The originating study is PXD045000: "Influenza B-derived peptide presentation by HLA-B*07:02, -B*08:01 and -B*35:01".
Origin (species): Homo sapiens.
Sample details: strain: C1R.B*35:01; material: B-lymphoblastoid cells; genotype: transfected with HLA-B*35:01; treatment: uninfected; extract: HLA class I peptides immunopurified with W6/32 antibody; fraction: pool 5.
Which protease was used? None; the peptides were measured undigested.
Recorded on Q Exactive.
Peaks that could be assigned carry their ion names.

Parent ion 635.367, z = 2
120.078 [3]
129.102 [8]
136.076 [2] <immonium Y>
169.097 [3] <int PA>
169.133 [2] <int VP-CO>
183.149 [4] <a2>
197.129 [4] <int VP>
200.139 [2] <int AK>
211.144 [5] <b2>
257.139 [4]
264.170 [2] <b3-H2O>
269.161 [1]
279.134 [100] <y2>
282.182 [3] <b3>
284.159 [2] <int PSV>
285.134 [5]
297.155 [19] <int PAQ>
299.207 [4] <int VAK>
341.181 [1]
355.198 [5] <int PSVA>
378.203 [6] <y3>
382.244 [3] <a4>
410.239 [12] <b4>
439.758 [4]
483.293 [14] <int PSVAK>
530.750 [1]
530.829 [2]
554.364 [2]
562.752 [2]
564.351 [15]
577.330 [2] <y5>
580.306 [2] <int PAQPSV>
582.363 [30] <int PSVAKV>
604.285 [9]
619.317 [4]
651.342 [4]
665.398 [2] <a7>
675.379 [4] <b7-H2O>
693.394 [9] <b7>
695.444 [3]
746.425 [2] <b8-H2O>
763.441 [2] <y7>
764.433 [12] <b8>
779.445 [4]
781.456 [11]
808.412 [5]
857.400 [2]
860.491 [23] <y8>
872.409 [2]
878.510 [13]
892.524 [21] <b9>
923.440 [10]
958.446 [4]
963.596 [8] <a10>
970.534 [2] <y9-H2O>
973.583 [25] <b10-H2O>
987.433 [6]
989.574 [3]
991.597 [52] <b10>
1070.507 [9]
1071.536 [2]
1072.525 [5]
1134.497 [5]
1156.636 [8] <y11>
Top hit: IPAQPSVAKVPY
Conf.: confident
Close rivals: none in contention
Formula: C60H96N14O16 | Intensity explained: 73% | Bonds covered: 9 of 11 | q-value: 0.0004 | Protein match: Protein PRRC2C (PRRC2C, Q9Y520) | Residues: 379-390